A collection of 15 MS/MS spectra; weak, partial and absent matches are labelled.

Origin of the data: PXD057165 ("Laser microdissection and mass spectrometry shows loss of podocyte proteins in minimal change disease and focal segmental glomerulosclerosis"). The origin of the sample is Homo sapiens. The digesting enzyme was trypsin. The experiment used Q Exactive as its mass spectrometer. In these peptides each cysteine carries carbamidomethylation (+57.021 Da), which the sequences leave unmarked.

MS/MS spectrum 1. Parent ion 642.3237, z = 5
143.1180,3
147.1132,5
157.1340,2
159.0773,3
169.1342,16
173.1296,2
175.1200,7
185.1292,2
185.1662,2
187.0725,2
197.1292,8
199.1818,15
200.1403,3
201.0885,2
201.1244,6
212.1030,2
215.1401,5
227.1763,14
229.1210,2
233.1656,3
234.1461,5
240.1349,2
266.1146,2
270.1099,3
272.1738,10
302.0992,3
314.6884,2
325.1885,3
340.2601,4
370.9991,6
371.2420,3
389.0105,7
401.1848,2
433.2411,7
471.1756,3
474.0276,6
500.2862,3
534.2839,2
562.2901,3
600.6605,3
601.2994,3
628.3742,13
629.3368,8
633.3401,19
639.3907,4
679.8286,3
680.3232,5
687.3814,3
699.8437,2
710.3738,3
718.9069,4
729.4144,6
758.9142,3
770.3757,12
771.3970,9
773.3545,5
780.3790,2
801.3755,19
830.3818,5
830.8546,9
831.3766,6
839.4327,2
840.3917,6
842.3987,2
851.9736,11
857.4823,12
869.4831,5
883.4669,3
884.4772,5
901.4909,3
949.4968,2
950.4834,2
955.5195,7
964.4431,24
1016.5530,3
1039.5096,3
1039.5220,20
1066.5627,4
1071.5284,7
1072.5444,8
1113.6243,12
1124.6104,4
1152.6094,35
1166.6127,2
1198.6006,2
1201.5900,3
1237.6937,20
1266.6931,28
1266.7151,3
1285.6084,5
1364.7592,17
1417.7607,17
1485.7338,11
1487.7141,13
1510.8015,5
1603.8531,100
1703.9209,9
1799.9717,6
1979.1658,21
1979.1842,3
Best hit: AKDADLRPGDIIVAIN[+0.9840]GESAEGMLHAEAQSK, tentative
Assigned peaks: 147.1132 is y1+, 200.1403 is b2+, 234.1461 is y2+, 270.1099 is internal PGD, 302.0992 is internal DAD, 433.2411 is y4+, 562.2901 is y5+, 633.3401 is b12++, 679.8286 is y13++, 770.3757 is y7+, 830.3818 is y16++, 851.9736 is b17-H2O++, 883.4669 is y8+, 1039.5220 is b10+, 1071.5284 is y10+, 1124.6104 is a11+, 1152.6094 is b11+, 1364.7592 is b13+, 1417.7607 is b14-H2O+, 1487.7141 is b29++, 1703.9209 is b17-NH3+

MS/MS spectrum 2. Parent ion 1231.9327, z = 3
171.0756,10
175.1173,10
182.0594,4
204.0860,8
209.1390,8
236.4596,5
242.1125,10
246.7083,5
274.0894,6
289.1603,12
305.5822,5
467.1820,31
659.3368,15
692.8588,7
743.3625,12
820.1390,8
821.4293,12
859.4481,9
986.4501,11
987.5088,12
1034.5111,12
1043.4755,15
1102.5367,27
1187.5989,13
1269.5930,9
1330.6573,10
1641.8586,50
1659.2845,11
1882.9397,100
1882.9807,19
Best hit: FPGDQVVN[+0.9840]GAGPELSTGPSPGSPTLDIDQSIEQLNR, leaning
Assigned peaks: 175.1173 is y1+, 242.1125 is internal GPS, 289.1603 is y2+, 659.3368 is y5+, 743.3625 is b7+, 821.4293 is y14++, 859.4481 is y7+, 986.4501 is b10+, 987.5088 is y8+, 1043.4755 is b11+, 1102.5367 is y9+, 1269.5930 is b13+, 1330.6573 is y11+, 1641.8586 is y14+, 1882.9397 is y17+

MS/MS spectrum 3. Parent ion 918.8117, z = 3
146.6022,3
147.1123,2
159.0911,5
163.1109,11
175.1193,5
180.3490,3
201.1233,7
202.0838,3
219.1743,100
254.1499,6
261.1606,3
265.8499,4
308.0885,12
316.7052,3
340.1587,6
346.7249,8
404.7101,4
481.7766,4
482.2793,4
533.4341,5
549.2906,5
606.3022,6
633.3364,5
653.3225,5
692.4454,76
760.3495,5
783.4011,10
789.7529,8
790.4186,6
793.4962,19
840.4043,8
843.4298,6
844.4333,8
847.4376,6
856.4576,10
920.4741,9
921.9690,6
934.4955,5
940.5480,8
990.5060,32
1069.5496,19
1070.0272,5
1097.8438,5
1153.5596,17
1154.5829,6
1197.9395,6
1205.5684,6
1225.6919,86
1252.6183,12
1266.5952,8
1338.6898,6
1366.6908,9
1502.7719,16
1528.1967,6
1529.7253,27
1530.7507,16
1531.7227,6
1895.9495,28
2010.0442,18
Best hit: LRPDDFVFYVGGYPSTFTPPPLLR, fairly confident
Assigned peaks: 175.1193 is y1+, 346.7249 is y6++, 482.2793 is b4+, 692.4454 is y6+, 793.4962 is y7+, 843.4298 is b7+, 940.5480 is y8+, 990.5060 is b8+, 1153.5596 is b9+, 1225.6919 is y11+, 1252.6183 is b10+, 1366.6908 is b12+, 1502.7719 is y14+, 1529.7253 is b13+

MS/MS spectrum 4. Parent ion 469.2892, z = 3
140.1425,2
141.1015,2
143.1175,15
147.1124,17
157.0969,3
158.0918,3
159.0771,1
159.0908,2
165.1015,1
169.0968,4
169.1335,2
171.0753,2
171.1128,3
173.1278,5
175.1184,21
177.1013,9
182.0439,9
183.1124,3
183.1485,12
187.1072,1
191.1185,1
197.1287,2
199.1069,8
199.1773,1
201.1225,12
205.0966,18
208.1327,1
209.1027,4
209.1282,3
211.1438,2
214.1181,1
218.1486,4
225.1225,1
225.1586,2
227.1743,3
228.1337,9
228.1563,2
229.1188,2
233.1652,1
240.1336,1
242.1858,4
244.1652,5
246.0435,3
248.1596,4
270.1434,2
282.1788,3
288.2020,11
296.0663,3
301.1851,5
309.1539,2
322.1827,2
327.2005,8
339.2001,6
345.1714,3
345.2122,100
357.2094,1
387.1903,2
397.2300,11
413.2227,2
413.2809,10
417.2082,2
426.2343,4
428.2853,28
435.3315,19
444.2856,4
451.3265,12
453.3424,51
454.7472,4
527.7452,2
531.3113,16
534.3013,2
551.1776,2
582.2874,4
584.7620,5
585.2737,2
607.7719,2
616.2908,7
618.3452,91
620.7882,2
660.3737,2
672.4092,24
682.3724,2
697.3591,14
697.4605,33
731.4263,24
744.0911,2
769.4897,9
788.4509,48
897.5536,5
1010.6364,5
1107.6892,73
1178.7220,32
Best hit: AGVAPLQVK[+14.0157]VQGPK, leaning
Assigned peaks: 147.1124 is y1+, 228.1337 is b3+, 244.1652 is y2+, 301.1851 is y3+, 327.2005 is y6-NH3++, 769.4897 is y7+, 897.5536 is y8+, 1010.6364 is y9+, 1107.6892 is y10+, 1178.7220 is y11+

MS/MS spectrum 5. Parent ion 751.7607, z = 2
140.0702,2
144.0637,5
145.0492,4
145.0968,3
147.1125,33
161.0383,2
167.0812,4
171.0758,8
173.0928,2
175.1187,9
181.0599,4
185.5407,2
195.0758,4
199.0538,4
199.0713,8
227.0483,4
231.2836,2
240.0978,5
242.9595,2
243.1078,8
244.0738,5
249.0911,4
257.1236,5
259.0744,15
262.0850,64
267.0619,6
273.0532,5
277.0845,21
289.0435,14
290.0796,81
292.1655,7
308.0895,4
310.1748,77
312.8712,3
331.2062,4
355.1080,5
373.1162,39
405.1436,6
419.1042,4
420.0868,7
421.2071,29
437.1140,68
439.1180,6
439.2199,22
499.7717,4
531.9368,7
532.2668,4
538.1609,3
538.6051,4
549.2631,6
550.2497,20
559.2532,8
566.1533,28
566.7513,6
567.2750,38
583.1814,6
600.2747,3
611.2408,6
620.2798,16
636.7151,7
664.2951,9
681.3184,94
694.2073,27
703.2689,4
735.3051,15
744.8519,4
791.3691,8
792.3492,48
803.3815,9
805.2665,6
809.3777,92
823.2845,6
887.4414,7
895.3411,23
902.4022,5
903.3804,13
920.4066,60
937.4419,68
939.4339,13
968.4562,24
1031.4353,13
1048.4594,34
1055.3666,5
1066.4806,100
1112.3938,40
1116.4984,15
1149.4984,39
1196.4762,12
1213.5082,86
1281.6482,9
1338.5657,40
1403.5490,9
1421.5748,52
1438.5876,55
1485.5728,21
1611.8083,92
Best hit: ETCGCCDCEK[+27.9949]R, tentative
Assigned peaks: 175.1187 is y1+, 331.2062 is y2+, 373.1162 is b3-H2O+, 620.2798 is y4+, 636.7151 is y9++, 735.3051 is y5+, 895.3411 is y6+, 1055.3666 is y7+, 1112.3938 is y8+

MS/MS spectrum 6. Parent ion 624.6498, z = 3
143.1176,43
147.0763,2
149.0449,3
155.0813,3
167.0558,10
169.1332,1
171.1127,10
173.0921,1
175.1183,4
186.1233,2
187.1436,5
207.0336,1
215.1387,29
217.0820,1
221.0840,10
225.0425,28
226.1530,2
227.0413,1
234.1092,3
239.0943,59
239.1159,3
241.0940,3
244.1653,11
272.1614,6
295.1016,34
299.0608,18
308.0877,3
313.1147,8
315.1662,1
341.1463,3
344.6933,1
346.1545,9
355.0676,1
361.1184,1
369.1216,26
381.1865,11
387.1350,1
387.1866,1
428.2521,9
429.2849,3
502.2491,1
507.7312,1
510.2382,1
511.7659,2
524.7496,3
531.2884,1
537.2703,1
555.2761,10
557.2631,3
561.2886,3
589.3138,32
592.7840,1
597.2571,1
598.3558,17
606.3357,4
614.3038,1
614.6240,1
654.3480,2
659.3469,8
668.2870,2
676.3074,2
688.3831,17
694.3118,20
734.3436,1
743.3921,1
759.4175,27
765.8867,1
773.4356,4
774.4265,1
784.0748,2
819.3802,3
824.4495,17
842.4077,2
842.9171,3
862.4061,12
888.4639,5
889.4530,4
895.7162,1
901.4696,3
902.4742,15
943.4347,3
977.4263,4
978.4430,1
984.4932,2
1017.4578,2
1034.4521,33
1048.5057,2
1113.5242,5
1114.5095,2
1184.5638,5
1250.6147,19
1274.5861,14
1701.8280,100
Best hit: unidentified

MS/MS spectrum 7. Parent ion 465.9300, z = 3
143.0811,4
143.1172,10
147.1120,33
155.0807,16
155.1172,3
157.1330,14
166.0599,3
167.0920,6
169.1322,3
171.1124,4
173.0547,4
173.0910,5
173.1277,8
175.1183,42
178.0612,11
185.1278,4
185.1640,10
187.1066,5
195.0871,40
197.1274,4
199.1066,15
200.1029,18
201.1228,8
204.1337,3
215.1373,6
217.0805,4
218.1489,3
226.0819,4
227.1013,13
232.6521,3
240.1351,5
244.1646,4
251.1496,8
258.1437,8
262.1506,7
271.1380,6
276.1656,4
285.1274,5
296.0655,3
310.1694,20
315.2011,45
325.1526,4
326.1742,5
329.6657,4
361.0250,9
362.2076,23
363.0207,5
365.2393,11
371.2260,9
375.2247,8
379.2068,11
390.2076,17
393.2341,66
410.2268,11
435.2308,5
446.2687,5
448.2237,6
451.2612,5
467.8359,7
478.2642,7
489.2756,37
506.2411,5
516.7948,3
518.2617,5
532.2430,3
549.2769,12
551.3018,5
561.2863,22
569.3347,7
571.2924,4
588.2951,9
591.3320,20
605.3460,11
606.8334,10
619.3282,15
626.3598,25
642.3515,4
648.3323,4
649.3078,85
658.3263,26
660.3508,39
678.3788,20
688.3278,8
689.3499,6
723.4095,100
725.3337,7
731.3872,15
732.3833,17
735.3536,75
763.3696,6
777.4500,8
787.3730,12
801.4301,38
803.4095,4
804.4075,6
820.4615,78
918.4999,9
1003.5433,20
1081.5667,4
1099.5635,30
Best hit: RVHPQ[+0.9840]VTVYPAK, confident
Assigned peaks: 147.1120 is y1+, 201.1228 is y2-NH3+, 218.1489 is y2+, 310.1694 is b5++, 315.2011 is y3+, 365.2393 is a3+, 375.2247 is b3-H2O+, 393.2341 is b3+, 410.2268 is b7++, 478.2642 is y4+, 591.3320 is a5+, 619.3282 is b5+, 678.3788 is y6+, 689.3499 is internal PQ[+0.9840]VTVY, 777.4500 is y7+, 801.4301 is b7-H2O+, 1003.5433 is y9+, 1081.5667 is b9+

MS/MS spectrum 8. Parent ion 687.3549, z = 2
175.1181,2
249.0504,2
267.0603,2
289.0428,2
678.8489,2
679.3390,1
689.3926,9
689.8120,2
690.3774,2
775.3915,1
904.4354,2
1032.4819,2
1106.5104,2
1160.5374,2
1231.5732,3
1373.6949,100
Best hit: K[+14.0157]AQQELEEQTR, tentative
Assigned peaks: 175.1181 is y1+, 678.8489 is p-NH3++, 775.3915 is y6+, 904.4354 is y7+, 1032.4819 is y8+, 1160.5374 is y9+, 1231.5732 is y10+, 1373.6949 is p+

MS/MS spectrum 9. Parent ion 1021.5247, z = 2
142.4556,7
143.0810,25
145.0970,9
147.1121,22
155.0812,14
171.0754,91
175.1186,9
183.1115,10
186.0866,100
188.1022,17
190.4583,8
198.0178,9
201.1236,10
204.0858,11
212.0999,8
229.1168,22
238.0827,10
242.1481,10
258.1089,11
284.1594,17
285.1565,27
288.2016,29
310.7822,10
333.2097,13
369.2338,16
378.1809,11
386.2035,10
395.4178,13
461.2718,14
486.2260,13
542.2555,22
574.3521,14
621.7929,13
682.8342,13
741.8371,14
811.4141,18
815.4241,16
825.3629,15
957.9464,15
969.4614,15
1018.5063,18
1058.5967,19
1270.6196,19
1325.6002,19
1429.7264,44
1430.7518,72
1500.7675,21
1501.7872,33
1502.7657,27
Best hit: GQVEQANQELQ[+0.9840]ELIQSVK, leaning / GQVEQAN[+0.9840]QELQELIQSVK, doubtful
Assigned peaks for the first candidate: 147.1121 is y1+, 186.0866 is b2+, 285.1565 is b3+, 333.2097 is y3+, 461.2718 is y4+, 542.2555 is b5+, 574.3521 is y5+, 1058.5967 is y9+, 1429.7264 is y12+, 1500.7675 is y13+

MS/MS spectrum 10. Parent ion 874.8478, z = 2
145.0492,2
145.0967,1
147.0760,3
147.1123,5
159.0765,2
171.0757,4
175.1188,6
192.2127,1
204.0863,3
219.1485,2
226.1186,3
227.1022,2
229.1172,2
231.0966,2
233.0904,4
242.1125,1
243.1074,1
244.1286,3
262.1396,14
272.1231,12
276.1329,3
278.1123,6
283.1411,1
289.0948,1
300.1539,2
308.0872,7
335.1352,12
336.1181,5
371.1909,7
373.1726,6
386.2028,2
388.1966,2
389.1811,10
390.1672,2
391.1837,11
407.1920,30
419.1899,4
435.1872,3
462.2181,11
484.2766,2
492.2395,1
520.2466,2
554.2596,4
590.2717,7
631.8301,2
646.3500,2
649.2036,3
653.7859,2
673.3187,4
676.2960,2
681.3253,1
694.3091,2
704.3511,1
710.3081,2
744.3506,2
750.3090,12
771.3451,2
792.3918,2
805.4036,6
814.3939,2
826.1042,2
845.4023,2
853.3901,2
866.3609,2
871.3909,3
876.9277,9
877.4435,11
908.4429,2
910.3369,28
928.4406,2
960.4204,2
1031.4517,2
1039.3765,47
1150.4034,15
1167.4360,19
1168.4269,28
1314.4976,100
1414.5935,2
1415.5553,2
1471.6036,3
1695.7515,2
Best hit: YN[+0.9840]GVFQECCQAEDK, fairly confident
Assigned peaks: 147.1123 is y1+, 244.1286 is y2-H2O+, 262.1396 is y2+, 272.1231 is internal N[+0.9840]GV, 276.1329 is internal FQ, 289.0948 is internal CQ, 336.1181 is b3+, 373.1726 is y3-H2O+, 391.1837 is y3+, 407.1920 is a4+, 419.1899 is internal N[+0.9840]GVF, 435.1872 is b4+, 462.2181 is y4+, 590.2717 is y5+, 710.3081 is b6+, 750.3090 is y6+, 910.3369 is y7+, 1039.3765 is y8+, 1150.4034 is y9-NH3+, 1167.4360 is y9+, 1314.4976 is y10+

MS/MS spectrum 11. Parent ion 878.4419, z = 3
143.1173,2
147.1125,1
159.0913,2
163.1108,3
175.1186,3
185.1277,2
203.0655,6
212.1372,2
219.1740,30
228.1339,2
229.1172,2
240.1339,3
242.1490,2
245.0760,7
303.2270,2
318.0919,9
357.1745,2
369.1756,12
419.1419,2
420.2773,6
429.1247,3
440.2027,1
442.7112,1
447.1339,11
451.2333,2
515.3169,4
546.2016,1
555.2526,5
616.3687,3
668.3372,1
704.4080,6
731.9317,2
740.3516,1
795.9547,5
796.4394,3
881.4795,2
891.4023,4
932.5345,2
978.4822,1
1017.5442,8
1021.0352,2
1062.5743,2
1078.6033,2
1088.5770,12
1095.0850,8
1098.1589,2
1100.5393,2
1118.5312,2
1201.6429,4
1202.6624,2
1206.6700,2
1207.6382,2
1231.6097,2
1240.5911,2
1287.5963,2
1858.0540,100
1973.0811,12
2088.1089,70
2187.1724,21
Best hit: SDDEVDDPAVELK[+14.0157]QFGVAPFTIAR, doubtful / SDDEVDDPAVE[+14.0157]LKQFGVAPFTIAR, doubtful
Assigned peaks for the first candidate: 175.1186 is y1+, 185.1277 is internal IA, 203.0655 is b2+, 228.1339 is internal GVA, 229.1172 is internal EV, 245.0760 is internal DE, 318.0919 is b3+, 419.1419 is a4+, 429.1247 is b4-H2O+, 447.1339 is b4+, 546.2016 is b5+, 704.4080 is y6+, 795.9547 is y14++, 1078.6033 is y10+, 1206.6700 is y11+, 1858.0540 is y17+, 1973.0811 is y18+, 2088.1089 is y19+, 2187.1724 is y20+

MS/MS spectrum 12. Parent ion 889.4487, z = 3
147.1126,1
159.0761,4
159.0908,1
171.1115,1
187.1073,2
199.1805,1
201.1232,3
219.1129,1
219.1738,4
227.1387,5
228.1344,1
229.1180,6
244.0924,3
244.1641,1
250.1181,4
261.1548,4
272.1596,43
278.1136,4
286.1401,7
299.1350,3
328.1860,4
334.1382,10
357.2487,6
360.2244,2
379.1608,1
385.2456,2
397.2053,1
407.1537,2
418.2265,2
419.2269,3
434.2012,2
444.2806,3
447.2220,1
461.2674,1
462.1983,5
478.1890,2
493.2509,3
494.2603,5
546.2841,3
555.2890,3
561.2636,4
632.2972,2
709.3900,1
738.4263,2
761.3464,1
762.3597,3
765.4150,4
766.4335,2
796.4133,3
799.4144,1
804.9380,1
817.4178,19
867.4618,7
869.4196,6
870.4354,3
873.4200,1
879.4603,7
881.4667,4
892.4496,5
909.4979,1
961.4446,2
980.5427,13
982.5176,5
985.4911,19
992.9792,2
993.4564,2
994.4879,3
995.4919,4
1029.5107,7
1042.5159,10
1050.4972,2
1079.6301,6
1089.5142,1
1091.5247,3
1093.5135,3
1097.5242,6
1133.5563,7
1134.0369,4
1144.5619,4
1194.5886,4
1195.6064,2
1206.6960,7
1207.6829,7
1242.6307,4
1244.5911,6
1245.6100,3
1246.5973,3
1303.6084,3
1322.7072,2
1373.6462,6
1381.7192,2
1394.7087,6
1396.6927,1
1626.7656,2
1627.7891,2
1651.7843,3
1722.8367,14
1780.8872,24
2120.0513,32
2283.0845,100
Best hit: AFDLVPPEAVPEQKDPDPEFPTVK via the M+1 peak, doubtful / AFDLVPPEAVPEQ[+0.9840]KDPDPEFPTVK, doubtful
Assigned peaks for the first candidate: 147.1126 is y1+, 219.1129 is b2+, 334.1382 is b3+, 419.2269 is a4+, 444.2806 is y4+, 447.2220 is b4+, 546.2841 is b5+, 1029.5107 is y9+, 1144.5619 is y10+, 2120.0513 is y19+

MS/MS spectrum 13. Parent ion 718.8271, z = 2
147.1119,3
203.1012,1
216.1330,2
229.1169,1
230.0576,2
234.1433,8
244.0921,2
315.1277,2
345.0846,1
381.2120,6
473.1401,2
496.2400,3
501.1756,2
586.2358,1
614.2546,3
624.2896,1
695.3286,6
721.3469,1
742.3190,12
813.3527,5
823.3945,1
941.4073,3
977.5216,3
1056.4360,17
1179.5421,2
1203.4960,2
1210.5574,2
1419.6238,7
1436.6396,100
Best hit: M[+15.9949]QD[-18.0106]QLQAQDFSK, leaning
Assigned peaks: 147.1119 is y1+, 216.1330 is y2-H2O+, 234.1433 is y2+, 315.1277 is internal AQD, 381.2120 is y3+, 496.2400 is y4+, 501.1756 is b4+, 614.2546 is b5+, 624.2896 is y5+, 695.3286 is y6+, 742.3190 is b6+, 813.3527 is b7+, 823.3945 is y7+, 941.4073 is b8+, 1056.4360 is b9+, 1203.4960 is b10+, 1436.6396 is p+

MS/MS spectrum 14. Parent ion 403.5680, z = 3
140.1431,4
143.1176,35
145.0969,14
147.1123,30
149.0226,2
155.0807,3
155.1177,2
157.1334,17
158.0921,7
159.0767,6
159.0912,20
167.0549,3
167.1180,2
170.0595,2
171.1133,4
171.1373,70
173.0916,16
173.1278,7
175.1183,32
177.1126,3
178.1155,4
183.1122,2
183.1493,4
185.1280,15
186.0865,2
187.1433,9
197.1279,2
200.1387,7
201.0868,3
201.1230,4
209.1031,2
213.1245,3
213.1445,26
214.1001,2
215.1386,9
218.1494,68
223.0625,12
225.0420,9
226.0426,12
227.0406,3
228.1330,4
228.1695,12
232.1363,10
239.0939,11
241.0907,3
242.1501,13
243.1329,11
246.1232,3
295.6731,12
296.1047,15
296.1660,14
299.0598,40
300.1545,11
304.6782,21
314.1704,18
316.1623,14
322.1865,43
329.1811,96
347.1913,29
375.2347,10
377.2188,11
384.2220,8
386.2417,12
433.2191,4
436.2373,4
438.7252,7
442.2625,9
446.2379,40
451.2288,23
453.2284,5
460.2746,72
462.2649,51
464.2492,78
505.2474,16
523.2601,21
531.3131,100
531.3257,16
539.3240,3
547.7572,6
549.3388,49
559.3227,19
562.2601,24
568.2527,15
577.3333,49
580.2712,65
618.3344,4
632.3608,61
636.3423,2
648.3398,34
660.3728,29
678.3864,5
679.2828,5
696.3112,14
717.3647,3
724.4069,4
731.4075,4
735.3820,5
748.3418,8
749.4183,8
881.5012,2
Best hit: YK[+14.0157]ASITALEAK, fairly confident
Assigned peaks: 145.0969 is internal TA-CO, 147.1123 is y1+, 155.0807 is internal TA-H2O, 157.1334 is internal AL-CO, 159.0767 is internal AS, 173.0916 is internal TA, 185.1280 is internal AL, 187.1433 is internal IT-CO, 197.1279 is internal IT-H2O, 200.1387 is y2-H2O+, 201.0868 is internal EA, 201.1230 is y2-NH3+, 215.1386 is internal IT, 218.1494 is y2+, 243.1329 is internal LE, 314.1704 is internal ALE, 329.1811 is y3-H2O+, 347.1913 is y3+, 377.2188 is b3+, 442.2625 is y4-H2O+, 446.2379 is b4-H2O+, 460.2746 is y4+, 464.2492 is b4+, 531.3131 is y5+, 549.3388 is a5+, 559.3227 is b5-H2O+, 577.3333 is b5+, 632.3608 is y6+, 660.3728 is b6-H2O+, 678.3864 is b6+, 731.4075 is b7-H2O+, 749.4183 is b7+

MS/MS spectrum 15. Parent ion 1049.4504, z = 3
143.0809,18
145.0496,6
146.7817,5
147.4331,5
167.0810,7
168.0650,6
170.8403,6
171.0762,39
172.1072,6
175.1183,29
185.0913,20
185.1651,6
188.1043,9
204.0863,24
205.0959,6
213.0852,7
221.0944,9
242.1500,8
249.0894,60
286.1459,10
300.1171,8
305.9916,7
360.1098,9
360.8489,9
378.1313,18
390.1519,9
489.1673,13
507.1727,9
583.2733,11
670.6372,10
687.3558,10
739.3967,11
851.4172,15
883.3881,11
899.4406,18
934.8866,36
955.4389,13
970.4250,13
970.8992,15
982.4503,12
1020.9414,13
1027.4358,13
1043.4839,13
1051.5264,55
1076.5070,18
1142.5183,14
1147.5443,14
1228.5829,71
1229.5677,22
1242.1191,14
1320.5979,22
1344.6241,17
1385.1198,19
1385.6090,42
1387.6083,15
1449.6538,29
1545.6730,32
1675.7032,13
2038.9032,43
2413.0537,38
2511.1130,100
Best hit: M[+15.9949]TEEEVEMLVAGHEDSNGCIN[+0.9840]YEAFVR, tentative / M[+15.9949]TEEEVEMLVAGHEDSN[+0.9840]GCINYEAFVR, doubtful
Assigned peaks for the first candidate: 175.1183 is y1+, 185.0913 is b2-CH4SO+, 221.0944 is a2+, 249.0894 is b2+, 378.1313 is b3+, 489.1673 is b4-H2O+, 507.1727 is b4+, 899.4406 is y7+, 934.8866 is y16++, 970.4250 is y17++, 1076.5070 is y19++, 1229.5677 is y10+, 1320.5979 is y23++, 1385.1198 is y24++, 1449.6538 is y25++, 1545.6730 is y13+, 2038.9032 is y18+, 2511.1130 is y22+